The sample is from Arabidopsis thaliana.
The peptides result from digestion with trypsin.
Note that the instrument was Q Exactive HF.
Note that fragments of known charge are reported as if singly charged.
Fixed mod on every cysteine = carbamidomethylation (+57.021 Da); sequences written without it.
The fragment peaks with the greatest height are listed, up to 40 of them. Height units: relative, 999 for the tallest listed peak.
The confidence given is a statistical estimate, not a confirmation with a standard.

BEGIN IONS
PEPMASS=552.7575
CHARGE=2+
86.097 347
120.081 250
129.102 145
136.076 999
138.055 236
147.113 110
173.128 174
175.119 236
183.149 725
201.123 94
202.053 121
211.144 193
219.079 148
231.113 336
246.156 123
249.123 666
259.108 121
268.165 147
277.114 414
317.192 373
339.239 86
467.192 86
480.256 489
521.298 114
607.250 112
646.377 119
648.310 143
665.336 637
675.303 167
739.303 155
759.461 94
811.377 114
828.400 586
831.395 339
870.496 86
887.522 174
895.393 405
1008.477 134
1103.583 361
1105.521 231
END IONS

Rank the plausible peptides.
{"EFYNAYAAR": "99%"}

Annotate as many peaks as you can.
ion	m/z
F immonium	120.081
Y immonium	136.076
y1	175.119
y2	246.156
a2	249.123
b2-H2O	259.108
b2	277.114
y3	317.192
y4	480.256
b5-H2O	607.250
y6-NH3	648.310
y6	665.336
y7-NH3	811.377
y7	828.400

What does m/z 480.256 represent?
Identity of m/z 480.256: y4 - the last 4 residues (YAAR), charge 1+.